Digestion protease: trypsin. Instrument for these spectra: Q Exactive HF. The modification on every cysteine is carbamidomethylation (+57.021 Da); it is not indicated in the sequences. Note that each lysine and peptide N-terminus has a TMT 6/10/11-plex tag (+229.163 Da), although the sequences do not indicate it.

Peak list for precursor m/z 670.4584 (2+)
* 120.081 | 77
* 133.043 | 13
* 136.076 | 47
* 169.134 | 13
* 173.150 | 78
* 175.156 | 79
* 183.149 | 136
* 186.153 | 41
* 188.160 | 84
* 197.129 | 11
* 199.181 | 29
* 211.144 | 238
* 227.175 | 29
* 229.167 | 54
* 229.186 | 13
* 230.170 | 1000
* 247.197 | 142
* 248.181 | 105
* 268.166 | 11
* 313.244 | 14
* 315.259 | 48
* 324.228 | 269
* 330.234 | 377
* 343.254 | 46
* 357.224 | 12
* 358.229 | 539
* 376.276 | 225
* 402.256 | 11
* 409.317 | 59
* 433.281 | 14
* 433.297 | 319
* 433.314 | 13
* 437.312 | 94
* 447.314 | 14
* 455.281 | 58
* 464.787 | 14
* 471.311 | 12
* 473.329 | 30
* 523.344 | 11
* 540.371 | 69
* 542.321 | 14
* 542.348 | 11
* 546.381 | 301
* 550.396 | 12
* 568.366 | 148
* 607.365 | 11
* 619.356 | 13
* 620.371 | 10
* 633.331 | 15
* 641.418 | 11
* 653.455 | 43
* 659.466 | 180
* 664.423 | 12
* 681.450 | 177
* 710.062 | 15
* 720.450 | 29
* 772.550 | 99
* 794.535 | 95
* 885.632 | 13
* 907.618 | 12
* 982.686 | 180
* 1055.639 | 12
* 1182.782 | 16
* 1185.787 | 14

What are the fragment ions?
230.170 = intact tag, 358.229 = b1+, 330.234 = y4++, 433.297 = y2+, 546.381 = y3+, 324.228 = internal PLL, 211.144 = internal PL, 376.276 = y1+, 982.686 = y7+, 659.466 = y4+, 681.450 = b4+, 568.366 = b3+, 183.149 = internal PL-CO, 772.550 = y5+, 794.535 = b5+, 437.312 = internal PLLI, 540.371 = a3+, 455.281 = b2+, 653.455 = a4+, 227.175 = internal LL, 199.181 = internal LL-CO, 885.632 = y6+, 907.618 = b6+, 550.396 = internal PLLII, 664.423 = b4-NH3+

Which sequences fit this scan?
- QPLLIIGK	confident, 99%